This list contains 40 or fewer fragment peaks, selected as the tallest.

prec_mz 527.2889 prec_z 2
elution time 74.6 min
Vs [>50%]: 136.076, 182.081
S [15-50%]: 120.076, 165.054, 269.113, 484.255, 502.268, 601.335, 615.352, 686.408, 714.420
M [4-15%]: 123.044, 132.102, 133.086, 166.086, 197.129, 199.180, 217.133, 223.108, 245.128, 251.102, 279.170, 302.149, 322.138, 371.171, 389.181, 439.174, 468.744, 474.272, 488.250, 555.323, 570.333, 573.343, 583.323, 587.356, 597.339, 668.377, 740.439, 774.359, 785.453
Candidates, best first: {"VPFGSILASY": "99%"}
Mods: none | Formula: C51H76N10O14 | Error: +8.5 ppm | Matched intensity: 60% | Bonds covered: 6 of 9 | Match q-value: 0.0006 | Residues whose order the peaks leave open: V1-P2, F3-S5
Annotated peaks:
136.08 → Y immonium
182.08 → y1
197.13 → b2
217.13 → int. PF-CO
245.13 → int. PF
251.10 → y2-H2O
269.11 → y2
302.15 → int. PFG
322.14 → y3-H2O
389.18 → int. PFGS
488.25 → b5
502.27 → int. PFGSI
573.34 → a6
583.32 → b6-H2O
601.34 → b6
615.35 → int. PFGSIL
714.42 → b7
785.45 → b8

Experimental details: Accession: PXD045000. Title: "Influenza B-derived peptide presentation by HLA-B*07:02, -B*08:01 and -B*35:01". Origin (species): Homo sapiens. The sample: strain: C1R.B*35:01; material: B-lymphoblastoid cells; genotype: transfected with HLA-B*35:01; treatment: uninfected; extract: HLA class I peptides immunopurified with W6/32 antibody; fraction: pool 5. The peptides went into the measurement without being digested by a protease. These spectra were measured on Q Exactive.